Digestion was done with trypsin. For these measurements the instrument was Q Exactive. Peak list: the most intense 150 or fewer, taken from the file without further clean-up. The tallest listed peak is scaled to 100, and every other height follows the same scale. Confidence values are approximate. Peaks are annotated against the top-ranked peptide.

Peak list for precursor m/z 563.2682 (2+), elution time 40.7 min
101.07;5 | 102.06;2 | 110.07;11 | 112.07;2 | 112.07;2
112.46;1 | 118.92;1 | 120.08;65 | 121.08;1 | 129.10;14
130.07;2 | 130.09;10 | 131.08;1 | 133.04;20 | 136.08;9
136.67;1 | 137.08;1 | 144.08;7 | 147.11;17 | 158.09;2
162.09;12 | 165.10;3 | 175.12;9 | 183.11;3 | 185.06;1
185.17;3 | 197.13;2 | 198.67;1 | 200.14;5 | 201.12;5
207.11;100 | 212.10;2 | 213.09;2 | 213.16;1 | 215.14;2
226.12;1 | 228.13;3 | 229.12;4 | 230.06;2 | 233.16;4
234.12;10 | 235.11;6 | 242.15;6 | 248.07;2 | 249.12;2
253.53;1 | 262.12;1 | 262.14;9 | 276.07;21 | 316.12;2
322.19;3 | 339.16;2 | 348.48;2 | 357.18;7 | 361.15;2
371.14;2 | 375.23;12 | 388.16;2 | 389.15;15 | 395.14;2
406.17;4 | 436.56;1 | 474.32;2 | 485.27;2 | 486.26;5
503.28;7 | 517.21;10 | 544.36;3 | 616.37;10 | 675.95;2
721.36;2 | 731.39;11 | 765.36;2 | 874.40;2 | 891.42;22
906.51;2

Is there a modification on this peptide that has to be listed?
Yes: carbamidomethylation on C3.

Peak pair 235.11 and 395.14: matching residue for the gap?
The peaks are 160.03 apart, matching cysteine (C) with carbamidomethylation with residue mass 160.03.

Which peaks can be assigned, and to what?
mz,ion
101.07,immonium Q
120.08,immonium F
121.08,immonium F M+1
129.10,y1-H2O
130.09,y1-NH3
133.04,immonium C(cam)
147.11,y1
201.12,internal DL-CO
207.11,a2
229.12,internal DL
235.11,b2
242.15,internal LQ
248.07,internal C(cam)D-CO
262.14,y2
276.07,internal C(cam)D
357.18,internal DLQ
375.23,y3
389.15,internal C(cam)DL
395.14,b3
485.27,y4-H2O
486.26,y4-NH3
503.28,y4
517.21,internal C(cam)DLQ
616.37,y5
731.39,y6
874.40,y7-NH3
891.42,y7

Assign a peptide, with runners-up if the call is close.
SFC(cam)DLQLDK [high]

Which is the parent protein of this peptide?
Uncharacterized protein (TPE_0884, S5ZTA8, Treponema pedis), residues 214 to 222.

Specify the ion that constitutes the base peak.
The peak at m/z 207.11 is assigned to a2, which represents the first 2 residues (SF), charge 1+, minus CO.

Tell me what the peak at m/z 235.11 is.
The peak at m/z 235.11 is assigned to b2, which represents the first 2 residues (SF), charge 1+.